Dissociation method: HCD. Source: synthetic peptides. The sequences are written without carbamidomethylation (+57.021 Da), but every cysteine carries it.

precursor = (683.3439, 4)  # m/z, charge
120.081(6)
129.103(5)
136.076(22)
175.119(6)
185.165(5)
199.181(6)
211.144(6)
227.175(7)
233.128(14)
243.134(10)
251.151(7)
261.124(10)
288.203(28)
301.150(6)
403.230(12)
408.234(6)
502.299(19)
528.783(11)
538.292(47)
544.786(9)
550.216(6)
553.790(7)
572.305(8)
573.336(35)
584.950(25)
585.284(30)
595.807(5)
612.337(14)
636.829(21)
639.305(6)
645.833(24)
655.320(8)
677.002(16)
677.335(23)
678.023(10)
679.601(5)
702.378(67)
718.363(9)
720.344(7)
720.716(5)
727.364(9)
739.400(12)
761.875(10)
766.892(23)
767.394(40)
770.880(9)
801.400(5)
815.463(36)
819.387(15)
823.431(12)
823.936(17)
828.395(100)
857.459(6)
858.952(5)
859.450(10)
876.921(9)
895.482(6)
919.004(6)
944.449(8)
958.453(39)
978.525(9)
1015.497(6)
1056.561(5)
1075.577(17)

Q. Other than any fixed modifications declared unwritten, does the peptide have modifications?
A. No, none to report.

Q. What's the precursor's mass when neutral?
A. It is 2729.346 Da, since (m/z − 1.00728) × 4 gives that value.

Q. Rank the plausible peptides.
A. {"HLFVHIGQSSPSYSDPYLEAVDIR": 0.99}

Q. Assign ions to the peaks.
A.
828.40  b15²⁺
702.38  y6
538.29  y9²⁺
958.45  b17²⁺
815.46  y7
573.34  y5
585.28  b16³⁺ iso1
288.20  y2
584.95  b16³⁺
645.83  b12²⁺
677.34  b18³⁺ iso1
136.08  imm Y
636.83  b12-H2O²⁺
502.30  y4
1075.58  y9
677.00  b18³⁺
819.39  b15-H2O²⁺
233.13  int(PY-CO)
403.23  y3
761.88  b14-H2O²⁺
243.13  int(LE)
261.12  int(PY)
876.92  b16²⁺
544.79  b10-H2O²⁺
770.88  b14²⁺
727.36  b13²⁺
718.36  b13-H2O²⁺
978.53  y8
553.79  b10²⁺
251.15  b2
550.22  int(PSYSD)
120.08  imm F
408.23  y7²⁺
175.12  y1
639.31  b17³⁺
595.81  y10²⁺

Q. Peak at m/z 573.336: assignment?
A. The ion y5 gives the peak at m/z 573.336; it corresponds to the last 5 residues (AVDIR), charge 1+.

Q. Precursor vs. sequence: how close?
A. From the calculated m/z, 683.3435, an error of +0.6 ppm follows.

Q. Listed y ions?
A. y1, y2, y3, y4, y5, y6, y7, y8, y9 and y10.

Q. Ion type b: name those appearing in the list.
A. b2, b10, b12, b13, b14, b15, b16, b17 and b18.